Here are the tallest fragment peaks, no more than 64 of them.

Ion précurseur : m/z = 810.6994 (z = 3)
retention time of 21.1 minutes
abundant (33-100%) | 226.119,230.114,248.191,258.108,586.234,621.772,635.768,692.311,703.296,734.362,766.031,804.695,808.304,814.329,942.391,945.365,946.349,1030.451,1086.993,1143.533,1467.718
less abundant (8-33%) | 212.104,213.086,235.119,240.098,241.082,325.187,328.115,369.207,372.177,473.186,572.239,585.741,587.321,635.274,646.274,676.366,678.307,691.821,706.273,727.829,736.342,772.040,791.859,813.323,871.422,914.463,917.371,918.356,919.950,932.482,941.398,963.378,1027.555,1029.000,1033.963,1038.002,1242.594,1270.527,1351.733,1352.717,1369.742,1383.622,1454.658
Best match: QESC[Carbamidomethyl]SPHHPQVLAQQGSGSS[Phospho]PK[Label:2H(4)]
Probability: 80%
Also possible: QESC[Carbamidomethyl]SPHHPQVLAQQGSGS[Phospho]SPK[Label:2H(4)], probability 10%; QESC[Carbamidomethyl]SPHHPQVLAQQGS[Phospho]GSSPK[Label:2H(4)], probability 5%
The fragments leave the site open.
Protein match: Zinc finger protein 687 (ZNF687, Q8N1G0)
Species: Homo sapiens
Precursor neutral mass: 2429.076 Da
Fragment ions (first sequence):
248.191 y2+
646.274 y6+
703.296 y7+
1030.451 y10+
1143.533 y11+
1242.594 y12+
1467.718 y14+
734.362 y14++
871.422 y16++
919.950 y17++
1086.993 y20++
258.108 b2+
963.378 b8+
736.342 b13++
814.329 y8-NH3+
941.398 y9-H2O+
942.391 y9-NH3+
932.482 y10-H3PO4+
1369.742 y14-H3PO4+
1038.002 y20-H3PO4++
240.098 b2-H2O+
241.082 b2-NH3+
328.115 b3-NH3+
808.304 b7-H2O+
945.365 b8-H2O+
946.349 b8-NH3+
473.186 b8-H2O++
585.741 b10-H2O++
586.234 b10-NH3++
1270.527 b11-NH3+
635.274 b11-H2O++
635.768 b11-NH3++
1383.622 b12-NH3+
691.821 b12-H2O++
692.311 b12-NH3++
1454.658 b13-NH3+
727.829 b13-NH3++
791.859 b14-NH3++
230.114 a2+
804.695 precursor-H2O+++
226.119 PQ internal
235.119 PH internal
325.187 PQV internal
372.177 PHH internal

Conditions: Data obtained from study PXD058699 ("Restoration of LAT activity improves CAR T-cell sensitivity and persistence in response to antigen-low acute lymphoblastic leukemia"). In terms of species, the sample is from Homo sapiens. Conditions of this sample: strain: Jurkat (CD22BBz CAR clone) co-incubated with NALM6; material: cells; time: 15 min co-incubation; extract: phosphopeptides (TiO2 and Fe-NTA enrichment); fraction: high pH fraction 5. Digestion protease: trypsin. Data were collected with HCD fragmentation on Q Exactive HF-X.